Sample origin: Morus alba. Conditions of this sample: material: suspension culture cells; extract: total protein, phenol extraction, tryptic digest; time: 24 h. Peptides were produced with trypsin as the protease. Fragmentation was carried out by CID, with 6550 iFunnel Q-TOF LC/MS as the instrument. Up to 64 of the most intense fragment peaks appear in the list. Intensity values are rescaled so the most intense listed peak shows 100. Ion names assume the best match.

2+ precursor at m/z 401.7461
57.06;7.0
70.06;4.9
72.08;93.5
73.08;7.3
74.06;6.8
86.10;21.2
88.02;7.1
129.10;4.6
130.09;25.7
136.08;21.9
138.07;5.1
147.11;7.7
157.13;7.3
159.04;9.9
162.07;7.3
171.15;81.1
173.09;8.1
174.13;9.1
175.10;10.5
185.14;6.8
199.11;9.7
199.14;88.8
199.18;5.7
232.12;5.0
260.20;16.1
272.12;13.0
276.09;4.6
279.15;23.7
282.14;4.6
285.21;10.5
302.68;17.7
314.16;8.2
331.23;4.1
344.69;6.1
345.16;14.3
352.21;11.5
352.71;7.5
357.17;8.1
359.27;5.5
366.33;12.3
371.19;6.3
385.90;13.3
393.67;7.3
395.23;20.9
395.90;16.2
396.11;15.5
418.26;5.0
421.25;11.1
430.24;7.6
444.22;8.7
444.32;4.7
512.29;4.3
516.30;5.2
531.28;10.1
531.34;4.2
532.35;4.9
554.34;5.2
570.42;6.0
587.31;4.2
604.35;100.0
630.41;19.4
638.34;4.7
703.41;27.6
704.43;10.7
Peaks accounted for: 147.11: y1; 260.20: y2; 331.23: y3; 444.32: y4; 604.35: y5; 302.68: y5++; 703.41: y6; 352.21: y6++; 199.14: b2; 130.09: y1-NH3; 171.15: a2; 72.08: imm(V); 86.10: imm(L/I); 73.08: imm(V) M+1
Proposed peptide: VVC(+57.02)LAIK
Certainty: fairly high, 95%
Modified residues: carbamidomethylation on C3 | Intensity explained: 53% | Bonds covered: 6 of 6